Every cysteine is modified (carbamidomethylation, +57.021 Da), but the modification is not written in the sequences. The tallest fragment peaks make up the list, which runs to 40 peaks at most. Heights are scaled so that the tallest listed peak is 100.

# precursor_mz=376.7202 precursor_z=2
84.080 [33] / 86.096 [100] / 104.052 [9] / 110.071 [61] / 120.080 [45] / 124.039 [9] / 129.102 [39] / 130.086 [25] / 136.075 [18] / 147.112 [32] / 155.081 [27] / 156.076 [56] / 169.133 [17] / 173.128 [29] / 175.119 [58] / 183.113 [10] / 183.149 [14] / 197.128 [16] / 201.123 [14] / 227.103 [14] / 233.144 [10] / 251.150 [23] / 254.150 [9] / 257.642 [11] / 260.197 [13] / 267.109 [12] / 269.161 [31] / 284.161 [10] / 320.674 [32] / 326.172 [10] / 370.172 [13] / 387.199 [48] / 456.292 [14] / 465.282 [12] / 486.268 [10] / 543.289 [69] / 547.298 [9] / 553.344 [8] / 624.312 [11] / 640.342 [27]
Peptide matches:
#1 LSSPVLH [probable, 95%]
PTMs: none
Elemental formula: C34H57N9O10
Monoisotopic mass: 751.4228 Da
Explained intensity: 35%
Backbone bonds with an ion: 4 of 6
Cleavage: one end was not made by the enzyme
Residues whose order the peaks leave open: L1-S2, P4-V5
Peak identities:
86.096 → Imm-L/I
110.071 → Imm-H
156.076 → y1
173.128 → a2
183.113 → b2-H2O
201.123 → b2
233.144 → y4 2+
251.150 → y2-H2O
269.161 → y2
284.161 → int(SPV)
465.282 → y4

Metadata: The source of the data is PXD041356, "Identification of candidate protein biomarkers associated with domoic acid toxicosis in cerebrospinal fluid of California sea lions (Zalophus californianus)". Taxon: Zalophus californianus. Experimental condition: material: cerebrospinal fluid; setting: stranded animals in rehabilitation, collected post-mortem. Protease used: trypsin. MS used: Orbitrap Fusion Lumos.